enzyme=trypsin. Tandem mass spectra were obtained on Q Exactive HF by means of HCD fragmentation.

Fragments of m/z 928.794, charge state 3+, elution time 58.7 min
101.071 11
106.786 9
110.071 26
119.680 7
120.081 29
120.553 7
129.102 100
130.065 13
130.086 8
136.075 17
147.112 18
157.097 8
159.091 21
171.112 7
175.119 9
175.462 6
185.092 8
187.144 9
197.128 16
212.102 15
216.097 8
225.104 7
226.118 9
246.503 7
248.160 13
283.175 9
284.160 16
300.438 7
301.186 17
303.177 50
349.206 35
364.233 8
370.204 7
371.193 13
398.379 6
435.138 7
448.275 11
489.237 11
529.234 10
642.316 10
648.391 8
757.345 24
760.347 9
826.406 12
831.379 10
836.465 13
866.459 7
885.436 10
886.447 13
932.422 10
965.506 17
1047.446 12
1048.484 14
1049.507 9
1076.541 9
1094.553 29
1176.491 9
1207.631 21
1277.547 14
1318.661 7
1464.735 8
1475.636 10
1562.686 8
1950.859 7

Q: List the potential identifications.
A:
1) NREELDKYWSQQIEESTTVVTTK, 0.99

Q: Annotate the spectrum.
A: 147.112 y1, 248.160 y2, 349.206 y3, 448.275 y4, 648.391 y6, 836.465 y8, 965.506 y9, 1094.553 y10, 1207.631 y11, 529.234 b4, 642.316 b5, 757.345 b6, 885.436 b7, 129.102 y1-H2O, 130.086 y1-NH3, 1076.541 y10-H2O, 1318.661 y12-NH3, 370.204 int. QQI, 371.193 int. QIE, 101.071 immonium Q, 136.075 immonium Y, 159.091 immonium W

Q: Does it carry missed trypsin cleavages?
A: 2 skipped, after R2 and K7.

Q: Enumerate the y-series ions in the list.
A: y1, y2, y3, y4, y6, y8, y9, y10 and y11.

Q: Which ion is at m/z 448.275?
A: The identity of the m/z 448.275 peak is y4: the last 4 residues (VTTK), charge 1+.

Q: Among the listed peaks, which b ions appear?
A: b4, b5, b6 and b7.